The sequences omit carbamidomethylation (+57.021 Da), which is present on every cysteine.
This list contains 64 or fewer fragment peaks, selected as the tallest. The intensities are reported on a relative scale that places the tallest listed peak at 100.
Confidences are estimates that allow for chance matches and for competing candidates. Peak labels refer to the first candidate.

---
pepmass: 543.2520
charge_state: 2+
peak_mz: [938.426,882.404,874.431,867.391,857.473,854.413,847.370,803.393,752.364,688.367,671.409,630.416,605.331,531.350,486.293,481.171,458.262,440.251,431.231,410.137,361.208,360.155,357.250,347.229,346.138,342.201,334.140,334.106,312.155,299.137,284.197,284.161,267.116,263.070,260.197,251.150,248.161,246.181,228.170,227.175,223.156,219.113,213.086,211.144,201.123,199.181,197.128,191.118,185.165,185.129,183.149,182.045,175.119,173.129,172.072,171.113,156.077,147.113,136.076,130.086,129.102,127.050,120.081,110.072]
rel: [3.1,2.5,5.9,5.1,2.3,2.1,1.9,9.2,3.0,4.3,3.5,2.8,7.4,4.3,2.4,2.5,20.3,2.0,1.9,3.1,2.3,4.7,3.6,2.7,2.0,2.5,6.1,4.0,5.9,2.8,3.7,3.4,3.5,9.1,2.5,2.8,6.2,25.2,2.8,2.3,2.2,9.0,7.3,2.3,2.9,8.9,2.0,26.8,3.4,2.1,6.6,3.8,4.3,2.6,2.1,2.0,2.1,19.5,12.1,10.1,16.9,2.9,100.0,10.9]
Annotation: {"imm. F": 120.081, "a2": 191.118, "y2": 246.181, "y4": 458.262, "y1": 147.113, "y1-H2O": 129.102, "y1-NH3": 130.086, "y7-CH4SO": 803.393, "int. DM(+15.99)": 263.070, "b2": 219.113, "y5": 605.331, "int. PD": 213.086, "b3": 334.140, "int. PDV": 312.155, "y8-CH4SO": 874.431, "y7": 867.391, "int. FPD": 360.155, "y6-CH4SO": 688.367, "int. ADM(+15.99)": 334.106, "y8": 938.426, "int. DM(+15.99)F": 410.137, "y6": 752.364, "y2-H2O": 228.170, "b4": 481.171, "y3": 361.208, "y4-H2O": 440.251}
Best candidate: FADM(+15.99)FPDVK
Confidence in the match: 99%
Mods: oxidation on M4; Chemical formula: C50H72N10O15S; Calculated mass: 1084.4899 Da; Mass error: -0.4 ppm; Intensity explained: 70%; Backbone bonds with an ion: 8 of 8; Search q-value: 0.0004; Neutral mass: 1084.489 Da; Order not fixed by the main ion series: none

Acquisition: Organisms in this study: Spodoptera frugiperda and Trichoplusia ni. Recorded for this sample: strain: Sf21; material: cells; extract: tryptic peptides, high pH reversed-phase prefractionated; method: MaxQuant Andromeda peak list, HCD FTMS. The enzyme used for digestion was trypsin. The peak lists were processed by MaxQuant, which moves fragments of known charge to their 1+ m/z.